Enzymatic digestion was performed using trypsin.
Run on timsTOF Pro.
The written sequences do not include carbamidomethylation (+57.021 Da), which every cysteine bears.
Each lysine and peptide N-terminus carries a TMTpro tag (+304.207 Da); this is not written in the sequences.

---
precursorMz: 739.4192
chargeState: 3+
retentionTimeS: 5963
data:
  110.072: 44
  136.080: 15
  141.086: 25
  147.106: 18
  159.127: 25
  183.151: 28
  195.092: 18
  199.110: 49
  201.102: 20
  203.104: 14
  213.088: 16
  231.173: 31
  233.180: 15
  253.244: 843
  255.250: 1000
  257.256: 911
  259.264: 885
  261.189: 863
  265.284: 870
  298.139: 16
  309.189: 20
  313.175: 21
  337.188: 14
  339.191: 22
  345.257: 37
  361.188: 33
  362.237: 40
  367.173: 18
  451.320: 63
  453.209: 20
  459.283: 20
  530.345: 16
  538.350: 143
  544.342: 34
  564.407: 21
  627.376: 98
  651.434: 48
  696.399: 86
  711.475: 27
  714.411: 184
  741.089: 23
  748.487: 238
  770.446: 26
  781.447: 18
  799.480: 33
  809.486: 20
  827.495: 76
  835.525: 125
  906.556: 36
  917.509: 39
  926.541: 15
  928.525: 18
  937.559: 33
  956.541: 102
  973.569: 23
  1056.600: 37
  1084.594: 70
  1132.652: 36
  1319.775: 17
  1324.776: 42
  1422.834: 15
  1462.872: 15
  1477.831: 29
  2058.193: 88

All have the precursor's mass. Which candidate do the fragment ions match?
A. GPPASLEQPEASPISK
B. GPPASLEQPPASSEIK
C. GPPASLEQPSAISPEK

Answer: A

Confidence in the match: 99%
Ion assignments: y1 451.320 | y2 538.350 | y3 651.434 | y4 748.487 | y5 835.525 | y6 906.556 | y8 1132.652 | b1 362.237 | b2 459.283 | b4 627.376 | b5 714.411 | b6 827.495 | b7 956.541 | b8 1084.594 | b5-H2O 696.399 | b6-H2O 809.486 | a8 1056.600